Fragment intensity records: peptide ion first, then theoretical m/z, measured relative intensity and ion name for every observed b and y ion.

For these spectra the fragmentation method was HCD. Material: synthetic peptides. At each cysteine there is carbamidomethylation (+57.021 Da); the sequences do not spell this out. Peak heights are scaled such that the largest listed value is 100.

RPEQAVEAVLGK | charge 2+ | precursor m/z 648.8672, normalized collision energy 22
BEGIN PEAKS
[204.134,100] [y(2)]
[1093.600,100] [b(10)]
[980.516,98] [b(9)]
[317.218,89] [y(3)]
[490.762,55] [b(9)²⁺]
[881.448,42] [b(8)]
[810.410,36] [b(7)]
[441.227,35] [b(8)²⁺]
[147.113,34] [y(1)]
[1150.621,30] [b(11)]
[487.324,27] [y(5)]
[254.161,20] [b(2)]
[383.204,20] [b(3)]
[1043.573,19] [y(10)]
[681.368,16] [b(6)]
[405.709,15] [b(7)²⁺]
[547.304,14] [b(10)²⁺]
[1140.626,14] [y(11)]
[416.287,12] [y(4)]
[914.531,12] [y(9)]
[575.814,11] [b(11)²⁺]
END PEAKS

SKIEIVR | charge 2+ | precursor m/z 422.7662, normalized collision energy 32
BEGIN PEAKS
[629.398,100] [y(5)]
[516.314,60] [y(4)]
[216.134,38] [b(2)]
[387.271,21] [y(3)]
[175.119,20] [y(1)]
[329.218,11] [b(3)]
[379.250,9] [y(6)²⁺]
[274.187,5] [y(2)]
[458.261,1] [b(4)]
END PEAKS

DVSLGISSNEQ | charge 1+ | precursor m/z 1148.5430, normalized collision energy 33
BEGIN PEAKS
[472.240,100] [b(5)]
[302.135,40] [b(3)]
[390.162,33] [y(3)]
[147.076,28] [y(1)]
[215.103,23] [b(2)]
[276.119,23] [y(2)]
[564.226,21] [y(5)]
[585.324,18] [b(6)]
[477.194,12] [y(4)]
[415.219,8] [b(4)]
[734.332,6] [y(7)]
[672.356,5] [b(7)]
[677.310,4] [y(6)]
[847.416,4] [y(8)]
[1002.474,3] [b(10)]
[934.448,2] [y(9)]
END PEAKS

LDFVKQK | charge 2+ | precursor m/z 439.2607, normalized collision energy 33
BEGIN PEAKS
[764.430,100] [y(6)]
[403.266,97] [y(3)]
[649.403,89] [y(5)]
[502.335,65] [y(4)]
[229.118,63] [b(2)]
[275.171,52] [y(2)]
[325.205,42] [y(5)²⁺]
[382.719,32] [y(6)²⁺]
[147.113,22] [y(1)]
[376.187,21] [b(3)]
[731.409,4] [b(6)]
[475.255,3] [b(4)]
[251.671,2] [y(4)²⁺]
[366.208,2] [b(6)²⁺]
END PEAKS

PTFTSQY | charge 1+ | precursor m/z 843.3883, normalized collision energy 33
BEGIN PEAKS
[199.108,100] [b(2)]
[447.224,59] [b(4)]
[346.176,58] [b(3)]
[310.140,34] [y(2)]
[498.219,26] [y(4)]
[534.256,24] [b(5)]
[662.314,20] [b(6)]
[182.081,19] [y(1)]
[397.172,18] [y(3)]
END PEAKS

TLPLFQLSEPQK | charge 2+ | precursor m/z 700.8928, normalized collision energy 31
BEGIN PEAKS
[593.827,100] [y(10)²⁺]
[700.403,72] [b(6)]
[976.510,68] [y(8)]
[701.383,67] [y(6)]
[372.224,60] [y(3)]
[1186.647,44] [y(10)]
[588.299,27] [y(5)]
[147.113,23] [y(1)]
[829.441,21] [y(7)]
[215.139,20] [b(2)]
[1089.594,18] [y(9)]
[501.267,8] [y(4)]
[312.192,6] [b(3)]
[275.171,3] [y(2)]
[488.759,3] [y(8)²⁺]
[650.369,3] [y(11)²⁺]
[425.276,2] [b(4)]
[545.301,2] [y(9)²⁺]
END PEAKS

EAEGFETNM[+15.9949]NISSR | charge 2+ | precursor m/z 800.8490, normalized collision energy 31
BEGIN PEAKS
[349.183,100] [y(3)]
[938.436,86] [y(8)]
[1067.479,80] [y(9)]
[837.388,46] [y(7)]
[1271.568,36] [y(11)]
[576.310,29] [y(5)]
[201.087,28] [b(2)]
[262.151,21] [y(2)]
[723.345,20] [y(6)]
[462.267,18] [y(4)]
[1214.547,17] [y(10)]
[175.119,11] [y(1)]
[330.130,11] [b(3)]
[534.219,11] [b(5)]
[387.151,8] [b(4)]
[1400.611,7] [y(12)]
[607.777,6] [y(10)²⁺]
[700.809,6] [y(12)²⁺]
[469.722,5] [y(8)²⁺]
[636.288,4] [y(11)²⁺]
[663.262,4] [b(6)]
[736.328,3] [y(13)²⁺]
[764.310,3] [b(7)]
[419.198,2] [y(7)²⁺]
[1252.515,2] [b(11)]
END PEAKS

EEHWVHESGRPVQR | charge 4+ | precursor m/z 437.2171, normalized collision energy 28
BEGIN PEAKS
[464.752,100] [y(8)²⁺]
[496.592,57] [y(12)³⁺]
[400.230,50] [y(7)²⁺]
[450.906,41] [y(11)³⁺]
[355.856,37] [y(9)³⁺]
[533.281,35] [y(9)²⁺]
[388.879,15] [y(10)³⁺]
[582.815,15] [y(10)²⁺]
[675.855,13] [y(11)²⁺]
[499.299,11] [y(4)]
[175.119,7] [y(1)]
[250.153,4] [y(4)²⁺]
[303.178,4] [y(2)]
[356.714,4] [y(6)²⁺]
[396.151,4] [b(3)]
[409.683,4] [b(6)²⁺]
[524.583,4] [b(13)³⁺]
[539.606,4] [y(13)³⁺]
[259.092,2] [b(2)]
[582.231,2] [b(4)]
END PEAKS

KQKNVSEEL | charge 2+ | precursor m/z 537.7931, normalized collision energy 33
BEGIN PEAKS
[132.102,100] [y(1)]
[814.442,84] [b(7)]
[472.246,80] [b(8)²⁺]
[943.484,63] [b(8)]
[598.367,61] [b(5)]
[818.425,45] [y(7)]
[685.399,39] [b(6)]
[261.145,27] [y(2)]
[407.725,25] [b(7)²⁺]
[946.484,25] [y(8)]
[257.161,24] [b(2)]
[385.256,18] [b(3)]
[499.299,14] [b(4)]
[343.203,8] [b(6)²⁺]
END PEAKS